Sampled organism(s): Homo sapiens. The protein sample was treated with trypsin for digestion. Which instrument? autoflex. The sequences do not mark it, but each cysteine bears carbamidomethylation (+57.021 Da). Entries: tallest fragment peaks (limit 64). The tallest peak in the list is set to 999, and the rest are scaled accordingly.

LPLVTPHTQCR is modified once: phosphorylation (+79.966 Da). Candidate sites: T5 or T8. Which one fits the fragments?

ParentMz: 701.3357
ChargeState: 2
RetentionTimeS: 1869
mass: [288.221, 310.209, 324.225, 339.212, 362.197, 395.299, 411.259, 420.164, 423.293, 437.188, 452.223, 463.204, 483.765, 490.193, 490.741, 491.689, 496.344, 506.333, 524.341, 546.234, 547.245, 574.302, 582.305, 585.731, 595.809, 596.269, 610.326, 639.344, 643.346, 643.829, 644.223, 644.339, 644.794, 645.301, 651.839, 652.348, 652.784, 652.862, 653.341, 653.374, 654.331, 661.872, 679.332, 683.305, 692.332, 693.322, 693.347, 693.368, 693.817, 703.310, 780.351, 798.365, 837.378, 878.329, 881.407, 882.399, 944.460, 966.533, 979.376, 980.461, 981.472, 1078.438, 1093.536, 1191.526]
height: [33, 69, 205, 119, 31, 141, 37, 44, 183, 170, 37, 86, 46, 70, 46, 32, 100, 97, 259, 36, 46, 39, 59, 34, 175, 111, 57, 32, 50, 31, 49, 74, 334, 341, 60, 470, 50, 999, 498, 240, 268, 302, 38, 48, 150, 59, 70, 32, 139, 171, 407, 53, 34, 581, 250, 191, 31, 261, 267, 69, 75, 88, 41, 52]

The position is T8, as in LPLVTPHT(+79.97)QCR. When tested against b5 at 524.341, y4 at 644.223 and y6 at 878.329, the placement at T8 holds and the placement at T5 does not.

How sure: confident
Annotation: internal PLV 310.209 | b3 324.225 | a4 395.299 | internal PLVT 411.259 | b4 423.293 | y3 463.204 | y7^2+ 490.193 | y8-98^2+ 490.741 | a5 496.344 | b5-18 506.333 | b5 524.341 | y4-98 546.234 | y10-98^2+ 595.809 | y9^2+ 596.269 | y4 644.223 | y10^2+ 644.794 | y10^2+ 13C 645.301 | p-98^2+ 652.348 | y5-98 683.305 | p-18^2+ 692.332 | y6-98 780.351 | y6 878.329 | y7-98 881.407 | y7 979.376 | y8-98 980.461 | y8-98 13C 981.472 | y8 1078.438 | y9-98 1093.536 | y9 1191.526